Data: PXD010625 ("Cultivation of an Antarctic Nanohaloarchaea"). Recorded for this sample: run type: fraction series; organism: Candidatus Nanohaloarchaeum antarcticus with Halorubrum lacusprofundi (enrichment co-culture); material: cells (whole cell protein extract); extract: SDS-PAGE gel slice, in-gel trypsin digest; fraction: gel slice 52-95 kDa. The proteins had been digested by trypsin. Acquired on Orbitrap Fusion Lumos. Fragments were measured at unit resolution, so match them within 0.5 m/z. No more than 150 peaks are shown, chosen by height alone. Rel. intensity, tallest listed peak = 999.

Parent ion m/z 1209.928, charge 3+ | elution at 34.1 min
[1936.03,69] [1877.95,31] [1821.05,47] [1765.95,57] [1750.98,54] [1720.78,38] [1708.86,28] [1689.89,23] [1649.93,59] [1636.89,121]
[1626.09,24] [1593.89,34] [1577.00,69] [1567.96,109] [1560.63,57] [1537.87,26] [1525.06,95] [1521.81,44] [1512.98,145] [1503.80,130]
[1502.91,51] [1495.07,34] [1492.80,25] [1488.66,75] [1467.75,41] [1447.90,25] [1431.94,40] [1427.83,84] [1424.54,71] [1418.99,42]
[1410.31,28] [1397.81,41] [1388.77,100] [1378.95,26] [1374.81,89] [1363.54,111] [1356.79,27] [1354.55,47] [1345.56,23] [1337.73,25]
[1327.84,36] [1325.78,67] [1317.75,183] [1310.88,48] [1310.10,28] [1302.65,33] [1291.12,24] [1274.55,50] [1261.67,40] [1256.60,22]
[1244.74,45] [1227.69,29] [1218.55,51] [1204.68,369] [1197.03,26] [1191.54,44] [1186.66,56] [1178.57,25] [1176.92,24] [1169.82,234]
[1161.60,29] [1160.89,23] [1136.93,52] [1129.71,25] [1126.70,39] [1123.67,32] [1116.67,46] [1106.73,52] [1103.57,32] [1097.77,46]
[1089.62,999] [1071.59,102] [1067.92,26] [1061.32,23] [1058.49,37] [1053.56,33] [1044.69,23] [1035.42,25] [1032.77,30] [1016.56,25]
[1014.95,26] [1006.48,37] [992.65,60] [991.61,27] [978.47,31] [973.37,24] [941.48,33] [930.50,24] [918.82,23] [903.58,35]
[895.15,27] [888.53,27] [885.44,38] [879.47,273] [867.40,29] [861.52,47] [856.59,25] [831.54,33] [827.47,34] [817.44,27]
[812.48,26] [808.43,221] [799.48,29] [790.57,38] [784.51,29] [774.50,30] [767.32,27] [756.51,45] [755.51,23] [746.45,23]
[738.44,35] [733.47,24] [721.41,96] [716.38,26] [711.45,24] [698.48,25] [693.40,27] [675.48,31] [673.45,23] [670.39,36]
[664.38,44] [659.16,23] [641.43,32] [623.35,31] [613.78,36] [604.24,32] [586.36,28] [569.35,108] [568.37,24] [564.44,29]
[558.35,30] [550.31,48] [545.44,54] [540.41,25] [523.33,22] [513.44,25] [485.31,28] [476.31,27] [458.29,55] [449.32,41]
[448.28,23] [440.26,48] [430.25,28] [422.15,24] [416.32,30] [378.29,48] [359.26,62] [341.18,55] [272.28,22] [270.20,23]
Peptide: TSTSVQGLEGSD[Carbamidomethyl]TLKGTSATFNALDPIASGNTASGSK [0.55] / TSTSVQGLEGSDTLK[Carbamidomethyl]GTSATFNALDPIASGNTASGSK [0.10] / something unlisted [0.35]
Neutral mass: 3626.762 Da
Ion assignments under the best match: b4-H2O at 359.26 | y4 at 378.29 | y5 at 449.32 | b5-H2O at 458.29 | b5 at 476.31 | y6 at 550.31 | b6-H2O at 586.36 | y7 at 664.38 | y8 at 721.41 | b8 at 774.50 | y9 at 808.43 | y10 at 879.47 | b9-H2O at 885.44 | b9 at 903.58 | y11 at 992.65 | y12-H2O at 1071.59 | y12 at 1089.62 | y13-H2O at 1186.66 | y13 at 1204.68 | b13-H2O at 1302.65 | y14 at 1317.75 | y28++ at 1363.54 | y15 at 1388.77 | y29++ at 1427.83 | y31-H2O++ at 1503.80 | y31++ at 1512.98 | y32-H2O++ at 1567.96 | y17 at 1649.93 | y18 at 1750.98 | b19 at 1877.95